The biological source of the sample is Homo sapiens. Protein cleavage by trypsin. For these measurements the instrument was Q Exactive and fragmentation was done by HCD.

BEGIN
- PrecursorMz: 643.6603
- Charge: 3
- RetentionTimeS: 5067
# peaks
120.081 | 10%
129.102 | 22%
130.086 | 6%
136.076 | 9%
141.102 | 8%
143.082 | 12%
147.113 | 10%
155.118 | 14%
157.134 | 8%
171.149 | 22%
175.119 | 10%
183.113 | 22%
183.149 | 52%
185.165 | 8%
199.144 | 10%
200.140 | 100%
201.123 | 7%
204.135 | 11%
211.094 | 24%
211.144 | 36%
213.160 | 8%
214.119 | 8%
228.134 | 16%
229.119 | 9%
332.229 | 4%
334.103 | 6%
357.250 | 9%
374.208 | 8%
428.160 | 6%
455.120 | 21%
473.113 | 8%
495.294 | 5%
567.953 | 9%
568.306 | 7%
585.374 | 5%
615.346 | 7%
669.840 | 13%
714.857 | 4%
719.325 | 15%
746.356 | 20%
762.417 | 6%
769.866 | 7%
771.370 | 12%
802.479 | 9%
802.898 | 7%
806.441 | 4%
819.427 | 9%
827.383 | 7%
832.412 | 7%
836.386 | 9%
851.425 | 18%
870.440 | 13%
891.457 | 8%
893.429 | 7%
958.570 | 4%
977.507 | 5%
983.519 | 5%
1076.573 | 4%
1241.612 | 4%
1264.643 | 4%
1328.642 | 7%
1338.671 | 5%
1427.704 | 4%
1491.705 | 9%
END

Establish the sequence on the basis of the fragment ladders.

The 3+ precursor at m/z 643.6603 corresponds to a neutral mass of 1927.959 Da.

y ions read from the C-terminal end; the starting point is water plus a proton (19.018):
y1 147.113: +128.095 = K
y2 204.135: +57.022 = G
y3 332.229: +128.094 = K
y4 495.294: +163.065 = Y
y6 771.370: +276.076 = a gap, perhaps E + M(+15.99)
y7 870.440: +99.070 = V
y8 983.519: +113.079 = L/I
y10 1241.612: +258.093 = maybe E + E
y11 1328.642: +87.030 = S
y12 1491.705: +163.063 = Y
Intact peptide (MH+) less the final y ion: 437.26 = a stretch of undetermined residues

These singly charged ions give only part of the sequence: {437.26}YS{258.093}LV{276.076}YKGK. Any L could be I.

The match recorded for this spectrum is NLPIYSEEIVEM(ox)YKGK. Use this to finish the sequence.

NLPI weighs 437.264, for the gap of 437.26.
EE weighs 258.085, for the gap of 258.093.
EM(ox) weighs 276.078, for the gap of 276.076.
Its calculated mass is 1927.960 Da, and the precursor gives 1927.959.

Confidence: 0.99
Fragment assignments:
- a2, 200.140
- y1-18, 129.102
- y12^2+, 746.356
- y14^2+, 851.425
- b2, 228.134
- internal-PIYSEE, 719.325
- y7, 870.440
- y6, 771.370
- y2, 204.135
- y1, 147.113
- y12, 1491.705
- imm(Y), 136.076
- y14-64^2+, 819.427
- y14^3+, 567.953
- internal-PIY, 374.208
- y13^2+, 802.898
- y11, 1328.642
- y1-17, 130.086
- y8, 983.519
- y4, 495.294
- y12-64, 1427.704
- y10, 1241.612
- y3, 332.229
- y11-64, 1264.643
- y7-64, 806.441